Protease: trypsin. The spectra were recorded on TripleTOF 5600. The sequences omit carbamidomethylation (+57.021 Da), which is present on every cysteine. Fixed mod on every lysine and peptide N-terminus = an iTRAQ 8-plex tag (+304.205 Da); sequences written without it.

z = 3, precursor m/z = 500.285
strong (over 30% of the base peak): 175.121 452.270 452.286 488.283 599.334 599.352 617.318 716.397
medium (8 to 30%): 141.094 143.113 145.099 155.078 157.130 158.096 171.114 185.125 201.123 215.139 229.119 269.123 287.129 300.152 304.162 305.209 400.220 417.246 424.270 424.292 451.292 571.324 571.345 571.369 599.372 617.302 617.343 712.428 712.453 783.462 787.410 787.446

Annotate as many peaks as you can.
175.121: y1 +R; 304.162: y2 +E; 417.246: y3 +L; 488.283: y4 +A; 617.318: y5 +E; 716.397: y6 +V; 787.446: y7 +A; 452.286: b1 +F; 599.352: b2 +F; 712.428: b3 +L; 783.462: b4 +A; 158.096: y1-17; 287.129: y2-17; 400.220: y3-17; 599.334: y5-18; 300.152: y5-18(2+); 424.292: a1; 571.345: a2; 157.130: internal LA-28; 171.114: internal AV; 185.125: internal LA; 201.123: internal VE-28; 229.119: internal VE; 305.209: tag ion

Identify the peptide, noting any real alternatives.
{"FFLAVEALER": 0.99}